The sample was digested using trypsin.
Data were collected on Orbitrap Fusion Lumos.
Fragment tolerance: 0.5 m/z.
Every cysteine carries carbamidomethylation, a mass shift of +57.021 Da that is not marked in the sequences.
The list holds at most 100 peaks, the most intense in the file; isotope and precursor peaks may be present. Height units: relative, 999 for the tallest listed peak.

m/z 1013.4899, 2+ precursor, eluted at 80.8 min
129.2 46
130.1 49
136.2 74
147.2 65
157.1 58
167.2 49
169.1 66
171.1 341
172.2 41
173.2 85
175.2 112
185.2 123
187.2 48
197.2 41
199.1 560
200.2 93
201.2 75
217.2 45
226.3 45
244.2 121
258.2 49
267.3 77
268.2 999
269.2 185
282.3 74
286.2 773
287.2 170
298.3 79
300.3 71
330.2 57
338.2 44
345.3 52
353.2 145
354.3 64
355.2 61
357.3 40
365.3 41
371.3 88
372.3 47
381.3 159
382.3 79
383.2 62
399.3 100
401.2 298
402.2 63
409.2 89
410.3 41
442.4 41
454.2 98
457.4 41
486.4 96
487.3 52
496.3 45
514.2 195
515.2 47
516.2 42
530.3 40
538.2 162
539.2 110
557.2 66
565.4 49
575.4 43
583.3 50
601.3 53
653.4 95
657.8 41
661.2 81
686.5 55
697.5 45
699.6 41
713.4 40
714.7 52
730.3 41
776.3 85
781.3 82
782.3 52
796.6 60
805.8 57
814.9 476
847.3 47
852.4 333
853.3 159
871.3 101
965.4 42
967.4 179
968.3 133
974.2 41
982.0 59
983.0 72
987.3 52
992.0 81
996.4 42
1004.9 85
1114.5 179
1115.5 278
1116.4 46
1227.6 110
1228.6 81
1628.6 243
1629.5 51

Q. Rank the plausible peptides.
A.
  VVSLPSTDIFDAQDEAYR: 99%

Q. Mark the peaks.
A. 136.2: imm Y | 157.1: y1-H2O | 171.1: a2 | 175.2: y1 | 199.1: b2 | 258.2: a3 | 268.2: b3-H2O | 286.2: b3 | 338.2: y2 | 371.3: a4 | 381.3: b4-H2O | 399.3: b4 | 409.2: y3 | 496.3: b5 | 538.2: y4 | 565.4: b6-H2O | 583.3: b6 | 653.4: y5 | 781.3: y6 | 782.3: y6 13C | 814.9: y14 2+ | 852.4: y7 | 853.3: y7 13C | 967.4: y8 | 968.3: y8 13C | 1114.5: y9 | 1227.6: y10 or b12-H2O